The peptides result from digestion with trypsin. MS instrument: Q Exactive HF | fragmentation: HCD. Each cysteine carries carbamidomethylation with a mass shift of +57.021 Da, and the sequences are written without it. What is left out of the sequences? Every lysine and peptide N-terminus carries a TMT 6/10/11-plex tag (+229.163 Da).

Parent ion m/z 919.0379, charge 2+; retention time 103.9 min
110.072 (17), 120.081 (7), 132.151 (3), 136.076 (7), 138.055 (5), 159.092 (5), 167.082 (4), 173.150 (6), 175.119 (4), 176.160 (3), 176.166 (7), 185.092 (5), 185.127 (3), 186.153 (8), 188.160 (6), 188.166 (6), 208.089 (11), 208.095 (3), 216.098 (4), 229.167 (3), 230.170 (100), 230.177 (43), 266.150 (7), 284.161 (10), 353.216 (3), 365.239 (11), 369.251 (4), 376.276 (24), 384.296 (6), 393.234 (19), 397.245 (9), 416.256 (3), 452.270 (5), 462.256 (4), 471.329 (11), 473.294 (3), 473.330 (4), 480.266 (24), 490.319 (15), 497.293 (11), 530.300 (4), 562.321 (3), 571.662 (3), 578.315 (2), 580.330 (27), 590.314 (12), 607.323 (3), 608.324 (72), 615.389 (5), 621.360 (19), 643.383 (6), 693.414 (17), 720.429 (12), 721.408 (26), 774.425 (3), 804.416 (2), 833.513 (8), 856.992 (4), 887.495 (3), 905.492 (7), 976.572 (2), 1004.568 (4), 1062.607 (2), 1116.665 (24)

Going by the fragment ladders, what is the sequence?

For the precursor at m/z 919.0379 in charge state 2+, the neutral mass is 1836.061 Da.

Starting from water plus a proton (19.018), the y series reads from the C-terminus:
y1 376.276: +357.258 = K(+229.16)
y2 490.319: +114.043 = N
y3 621.360: +131.041 = M
y4 720.429: +99.069 = V
y5 833.513: +113.084 = L/I
y 1116.665: +283.152 = possibly P + W
From the last y ion up to MH+: 720.40 = a gap of unknown composition

b series, read from the N-terminus, starting from a proton (1.007):
b1 393.234: +392.227 = Y with the terminal +229.16
b2 480.266: +87.032 = S
b3 608.324: +128.058 = Q
b4 721.408: +113.084 = L/I
b6 905.492: +184.084 = possibly P + S
b7 1004.568: +99.076 = V

These singly charged ions give only part of the sequence: YSQL<gap 184.084>VLVMNK. Each L may be isoleucine.

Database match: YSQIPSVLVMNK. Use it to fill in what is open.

PS accounts for the 184.084 gap (calc. 184.085).
The peptide's calculated mass is 1836.058 Da.

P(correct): 0.99
Peak labels: 376.276 y1, 490.319 y2, 621.360 y3, 720.429 y4, 833.513 y5, 1116.665 y8, 393.234 b1, 480.266 b2, 608.324 b3, 721.408 b4, 905.492 b6, 1004.568 b7, 473.294 y2-NH3, 462.256 b2-H2O, 590.314 b3-H2O, 365.239 a1, 452.270 a2, 580.330 a3, 693.414 a4, 976.572 a7, 167.082 internal PS-H2O, 185.092 internal PS, 216.098 internal SQ, 266.150 internal PSV-H2O, 284.161 internal PSV, 397.245 internal IPSV, 136.076 immonium Y, 230.170 tag ion